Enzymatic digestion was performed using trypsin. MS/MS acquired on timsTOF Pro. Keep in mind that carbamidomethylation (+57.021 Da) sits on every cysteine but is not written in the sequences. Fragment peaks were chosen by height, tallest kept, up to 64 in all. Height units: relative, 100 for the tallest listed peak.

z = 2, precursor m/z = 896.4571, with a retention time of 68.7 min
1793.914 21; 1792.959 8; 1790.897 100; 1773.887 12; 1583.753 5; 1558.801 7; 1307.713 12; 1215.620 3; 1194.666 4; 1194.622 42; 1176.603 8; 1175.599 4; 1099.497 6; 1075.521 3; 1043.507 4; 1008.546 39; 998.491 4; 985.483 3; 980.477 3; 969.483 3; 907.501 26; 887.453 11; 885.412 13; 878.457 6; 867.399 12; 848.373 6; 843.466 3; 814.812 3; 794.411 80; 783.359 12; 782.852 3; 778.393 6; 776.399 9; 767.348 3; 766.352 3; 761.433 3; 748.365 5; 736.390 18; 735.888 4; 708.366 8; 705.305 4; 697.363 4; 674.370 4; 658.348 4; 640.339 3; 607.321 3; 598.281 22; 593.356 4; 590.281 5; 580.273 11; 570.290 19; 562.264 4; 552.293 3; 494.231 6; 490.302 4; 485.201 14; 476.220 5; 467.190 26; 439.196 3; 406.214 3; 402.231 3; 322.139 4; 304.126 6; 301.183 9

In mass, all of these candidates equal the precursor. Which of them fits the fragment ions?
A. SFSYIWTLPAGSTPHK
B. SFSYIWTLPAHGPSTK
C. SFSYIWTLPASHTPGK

C

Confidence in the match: almost certain, 99%
Annotated peaks: y3 at 301.183, b3-H2O at 304.126, b3 at 322.139, y4 at 402.231, b4-H2O at 467.190, b4 at 485.201, int PASHT at 494.231, a5 at 570.290, b5-H2O at 580.273, b5 at 598.281, y7 at 697.363, y13++ at 735.888, b6-H2O at 766.352, y8-H2O at 776.399, y8 at 794.411, b7-H2O at 867.399, b7 at 885.412, p-H2O++ at 887.453, y9 at 907.501, b8-H2O at 980.477, b8 at 998.491, y10 at 1008.546, y11-H2O at 1176.603, y11 at 1194.622, y12 at 1307.713